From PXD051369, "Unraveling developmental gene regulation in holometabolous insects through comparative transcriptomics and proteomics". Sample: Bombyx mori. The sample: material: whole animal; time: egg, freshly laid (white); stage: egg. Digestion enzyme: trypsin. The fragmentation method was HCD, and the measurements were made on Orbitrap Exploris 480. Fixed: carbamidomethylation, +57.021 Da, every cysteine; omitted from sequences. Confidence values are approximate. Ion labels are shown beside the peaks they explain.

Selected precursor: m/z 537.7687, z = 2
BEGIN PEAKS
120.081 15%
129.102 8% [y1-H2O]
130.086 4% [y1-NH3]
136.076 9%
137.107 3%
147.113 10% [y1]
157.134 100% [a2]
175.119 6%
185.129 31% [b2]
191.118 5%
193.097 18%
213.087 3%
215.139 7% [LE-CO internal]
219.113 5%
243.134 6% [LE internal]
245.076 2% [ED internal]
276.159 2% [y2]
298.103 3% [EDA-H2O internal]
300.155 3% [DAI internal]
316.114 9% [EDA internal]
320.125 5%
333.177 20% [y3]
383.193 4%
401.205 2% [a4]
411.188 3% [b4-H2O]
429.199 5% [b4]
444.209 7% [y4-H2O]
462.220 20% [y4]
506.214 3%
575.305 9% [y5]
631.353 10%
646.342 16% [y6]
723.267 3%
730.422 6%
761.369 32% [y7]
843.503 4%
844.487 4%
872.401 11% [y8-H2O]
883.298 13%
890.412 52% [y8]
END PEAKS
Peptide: ALEDAIEGEK
Confidence: near certain
Mods: none; Chemical formula: C45H75N11O19; Theoretical neutral mass: 1073.5241 Da; Error: -1.1 ppm; Share of listed intensity explained: 76%; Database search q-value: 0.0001; Protein match: ATP synthase subunit b (Q2F5T4); Taxon: Bombyx mori